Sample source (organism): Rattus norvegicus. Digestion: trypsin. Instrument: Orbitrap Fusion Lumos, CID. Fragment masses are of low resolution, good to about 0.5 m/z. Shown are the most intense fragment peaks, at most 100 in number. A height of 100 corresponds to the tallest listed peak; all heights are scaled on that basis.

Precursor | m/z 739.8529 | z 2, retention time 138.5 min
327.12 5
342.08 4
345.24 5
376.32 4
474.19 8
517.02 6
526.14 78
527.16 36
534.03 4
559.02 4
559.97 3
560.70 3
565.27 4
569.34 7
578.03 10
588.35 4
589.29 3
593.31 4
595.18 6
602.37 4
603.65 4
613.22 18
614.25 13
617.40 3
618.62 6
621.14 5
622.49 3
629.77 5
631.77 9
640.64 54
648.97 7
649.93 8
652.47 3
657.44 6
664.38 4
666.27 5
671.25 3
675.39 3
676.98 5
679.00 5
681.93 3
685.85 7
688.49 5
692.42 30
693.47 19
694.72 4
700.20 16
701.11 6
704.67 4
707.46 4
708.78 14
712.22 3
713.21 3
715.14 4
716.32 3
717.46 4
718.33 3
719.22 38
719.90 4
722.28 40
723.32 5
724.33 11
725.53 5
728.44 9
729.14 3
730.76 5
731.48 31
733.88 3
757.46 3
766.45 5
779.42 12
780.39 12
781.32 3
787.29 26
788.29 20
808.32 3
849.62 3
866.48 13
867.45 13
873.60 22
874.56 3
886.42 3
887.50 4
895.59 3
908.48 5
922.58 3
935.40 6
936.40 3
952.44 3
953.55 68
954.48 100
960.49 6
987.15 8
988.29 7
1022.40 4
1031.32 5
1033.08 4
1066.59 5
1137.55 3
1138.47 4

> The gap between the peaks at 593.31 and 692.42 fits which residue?
Observed 99.11, residue mass 99.07, matched to valine (V).

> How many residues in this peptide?
11 residues in total.

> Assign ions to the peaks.
342.08: y2
526.14: y4
527.16: y4 M+1
565.27: a3
593.31: b3
595.18: y5-18
613.22: y5
664.38: a4
692.42: b4
700.20: y6
701.11: y6 M+1
779.42: b5
787.29: y7
866.48: b6
886.42: y8
953.55: b7
1137.55: b9

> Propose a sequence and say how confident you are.
(+229.16)-VYTVSSSPSC(+57.02)Y
ID confidence: 0.99

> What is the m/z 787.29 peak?
m/z 787.29 is due to y7, that is, the last 7 residues (SSSPSCY), charge 1+.

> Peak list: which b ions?
b3, b4, b5, b6, b7 and b9.

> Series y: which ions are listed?
y2, y4, y5, y6, y7 and y8.